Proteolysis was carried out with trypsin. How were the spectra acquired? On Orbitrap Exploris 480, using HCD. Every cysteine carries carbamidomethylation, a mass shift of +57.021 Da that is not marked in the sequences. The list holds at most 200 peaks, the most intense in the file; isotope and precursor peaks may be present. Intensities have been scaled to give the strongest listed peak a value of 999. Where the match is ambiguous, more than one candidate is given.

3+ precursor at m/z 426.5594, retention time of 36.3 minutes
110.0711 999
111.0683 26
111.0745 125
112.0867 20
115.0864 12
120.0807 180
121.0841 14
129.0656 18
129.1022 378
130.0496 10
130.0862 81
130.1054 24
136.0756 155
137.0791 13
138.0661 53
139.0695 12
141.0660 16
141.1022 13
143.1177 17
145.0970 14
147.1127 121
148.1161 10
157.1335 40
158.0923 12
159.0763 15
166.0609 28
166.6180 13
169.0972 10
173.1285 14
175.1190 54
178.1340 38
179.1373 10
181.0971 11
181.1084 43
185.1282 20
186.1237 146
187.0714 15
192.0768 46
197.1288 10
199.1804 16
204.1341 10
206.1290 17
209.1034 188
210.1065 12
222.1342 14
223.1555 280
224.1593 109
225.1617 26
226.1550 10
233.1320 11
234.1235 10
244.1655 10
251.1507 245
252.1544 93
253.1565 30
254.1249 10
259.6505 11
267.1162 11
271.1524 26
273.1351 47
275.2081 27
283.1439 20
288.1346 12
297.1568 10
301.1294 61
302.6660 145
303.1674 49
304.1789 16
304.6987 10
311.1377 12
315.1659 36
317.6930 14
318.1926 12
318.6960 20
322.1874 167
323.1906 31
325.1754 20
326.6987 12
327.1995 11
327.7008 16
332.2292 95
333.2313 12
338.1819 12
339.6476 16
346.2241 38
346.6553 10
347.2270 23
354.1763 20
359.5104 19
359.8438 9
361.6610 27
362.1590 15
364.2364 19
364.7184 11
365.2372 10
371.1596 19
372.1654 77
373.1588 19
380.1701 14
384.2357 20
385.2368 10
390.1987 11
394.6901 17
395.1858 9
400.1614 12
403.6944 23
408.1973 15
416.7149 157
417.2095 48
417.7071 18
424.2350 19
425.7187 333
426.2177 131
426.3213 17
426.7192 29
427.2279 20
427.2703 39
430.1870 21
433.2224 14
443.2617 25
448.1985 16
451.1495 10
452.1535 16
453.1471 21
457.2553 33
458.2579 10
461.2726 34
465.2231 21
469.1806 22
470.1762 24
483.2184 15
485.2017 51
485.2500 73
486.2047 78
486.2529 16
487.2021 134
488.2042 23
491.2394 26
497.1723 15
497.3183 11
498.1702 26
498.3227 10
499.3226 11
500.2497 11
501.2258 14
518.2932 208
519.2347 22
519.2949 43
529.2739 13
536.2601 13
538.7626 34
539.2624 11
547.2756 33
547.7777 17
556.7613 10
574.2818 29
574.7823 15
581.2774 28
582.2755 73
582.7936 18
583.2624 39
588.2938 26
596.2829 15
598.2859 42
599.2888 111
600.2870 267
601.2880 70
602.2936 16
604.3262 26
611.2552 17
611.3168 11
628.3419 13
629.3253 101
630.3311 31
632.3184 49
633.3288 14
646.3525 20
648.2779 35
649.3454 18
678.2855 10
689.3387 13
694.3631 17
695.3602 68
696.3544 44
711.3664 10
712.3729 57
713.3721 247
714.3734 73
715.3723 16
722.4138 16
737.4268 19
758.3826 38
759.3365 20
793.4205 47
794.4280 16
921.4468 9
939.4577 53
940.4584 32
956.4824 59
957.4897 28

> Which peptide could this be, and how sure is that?
LAHYFQGEGKK 99%

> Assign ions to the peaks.
immonium H 110.0711
immonium H isotope 111.0745
immonium F 120.0807
immonium F isotope 121.0841
y(1)-H2O 129.1022
y(1)-NH3 130.0862
y(1)-H2O isotope 130.1054
immonium Y 136.0756
immonium Y isotope 137.0791
y(1) 147.1127
y(1) isotope 148.1161
a(2) 157.1335
y(3)++ 166.6180
b(2) 185.1282
y(4)-H2O++ 222.1342
b(4)-H2O++ 234.1235
y(5)++ 259.6505
y(2) 275.2081
b(3)-H2O 304.1789
y(6)-NH3++ 315.1659
b(3) 322.1874
b(3) isotope 323.1906
y(3) 332.2292
y(3) isotope 333.2313
internal AHY 372.1654
y(4)-H2O 443.2617
internal HYF 448.1985
a(4) 457.2553
a(4) isotope 458.2579
y(4) 461.2726
b(4) 485.2500
b(4) isotope 486.2529
y(5) 518.2932
internal AHYF 519.2347
y(5) isotope 519.2949
y(9)-NH3++ 538.7626
y(9)-NH3++ isotope 539.2624
y(9)++ 547.2756
y(9)++ isotope 547.7777
y(10)-NH3++ 574.2818
y(10)-NH3++ isotope 574.7823
y(10)++ 582.7936
a(5) 604.3262
y(6)-H2O 628.3419
y(6)-NH3 629.3253
y(6)-NH3 isotope 630.3311
b(5) 632.3184
y(6) 646.3525
y(7) 793.4205
y(7) isotope 794.4280
y(8)-NH3 939.4577
y(8)-NH3 isotope 940.4584
y(8) 956.4824
y(8) isotope 957.4897

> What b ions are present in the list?
b2, b3, b4 and b5.

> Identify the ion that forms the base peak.
m/z: 110.0711 | Ion: immonium H | Description: the immonium ion of histidine